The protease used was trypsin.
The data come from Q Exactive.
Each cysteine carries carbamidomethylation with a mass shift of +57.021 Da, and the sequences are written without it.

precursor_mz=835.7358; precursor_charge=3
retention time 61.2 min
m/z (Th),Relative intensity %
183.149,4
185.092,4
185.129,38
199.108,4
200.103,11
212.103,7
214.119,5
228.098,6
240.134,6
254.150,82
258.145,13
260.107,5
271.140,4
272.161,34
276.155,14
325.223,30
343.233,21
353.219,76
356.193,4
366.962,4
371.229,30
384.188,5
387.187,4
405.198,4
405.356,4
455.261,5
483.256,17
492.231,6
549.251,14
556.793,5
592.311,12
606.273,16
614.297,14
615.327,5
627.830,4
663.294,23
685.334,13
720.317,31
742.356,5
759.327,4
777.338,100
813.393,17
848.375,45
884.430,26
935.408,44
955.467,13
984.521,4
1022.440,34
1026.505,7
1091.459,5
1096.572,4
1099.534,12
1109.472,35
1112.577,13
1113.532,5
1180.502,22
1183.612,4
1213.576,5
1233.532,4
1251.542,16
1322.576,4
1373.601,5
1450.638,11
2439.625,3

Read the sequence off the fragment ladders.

Precursor (3+) at m/z 835.7358: neutral mass 2504.186 Da.

The y series goes from the C-terminus, and its starting value is water plus a proton (19.018):
y2 276.155: +257.137 = a gap (could be E + K, or R + T, in either order)
y3 405.198: +129.043 = E
y4 492.231: +87.033 = S
y5 549.251: +57.020 = G
y6 606.273: +57.022 = G
y7 663.294: +57.021 = G
y8 720.317: +57.023 = G
y9 777.338: +57.021 = G
y10 848.375: +71.037 = A
y11 935.408: +87.033 = S
y12 1022.440: +87.032 = S
y13 1109.472: +87.032 = S
y14 1180.502: +71.030 = A
y15 1251.542: +71.040 = A
y16 1322.576: +71.034 = A
y? 1450.638: +128.062 = a gap (could be Q, or A + G, in either order)
Going from the last y ion to the whole peptide (MH+): 1054.55 = a gap that this step does not resolve

The b-ion series, read from the N-terminus, with a start of 1.007 (one proton):
b2 185.129: +184.122 = a gap (could be A + L/I, in either order)
b3 272.161: +87.032 = S
b4 371.229: +99.068 = V
b? 984.521: +613.292 = a gap that this step does not resolve
b? 1112.577: +128.056 = a gap (could be Q, or A + G, in either order)
b? 1183.612: +71.035 = A

Given the precursor mass, the b ion at 984.521 and the y ion at 1450.638 break bonds that are 71.04 apart: A
Given the precursor mass, the b ion at 1112.577 and the y ion at 1450.638 break bonds that are 57.01 apart: G

From these steps alone: [184.122 Da]SV[613.292 Da]AGAAAASSSAGGGGGSE[257.137 Da].

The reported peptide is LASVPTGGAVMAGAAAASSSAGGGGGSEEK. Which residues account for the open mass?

LA accounts for the 184.122 gap (calc. 184.121).
PTGGAVM accounts for the 613.292 gap (calc. 613.289).
EK accounts for the 257.137 gap (calc. 257.138).
Calculated mass 2504.181 Da; observed 2504.186 Da.

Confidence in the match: almost certain, 99%
Identified fragments: 185.129 [b2]; 199.108 [int PT]; 200.103 [int AGA]; 214.119 [int AAA]; 254.150 [b3-18]; 258.145 [y2-18]; 260.107 [int MAG]; 271.140 [int AGAA]; 272.161 [b3]; 276.155 [y2]; 343.233 [a4]; 353.219 [b4-18]; 371.229 [b4]; 384.188 [int PTGGA]; 387.187 [y3-18]; 405.198 [y3]; 483.256 [int PTGGAV]; 492.231 [y4]; 549.251 [y5]; 606.273 [y6]; 663.294 [y7]; 720.317 [y8]; 759.327 [y9-18]; 777.338 [y9]; 848.375 [y10]; 935.408 [y11]; 984.521 [b11]; 1022.440 [y12]; 1091.459 [y13-18]; 1109.472 [y13]; 1112.577 [b13]; 1180.502 [y14]; 1183.612 [b14]; 1233.532 [y15-18]; 1251.542 [y15]; 1322.576 [y16]; 1450.638 [y18]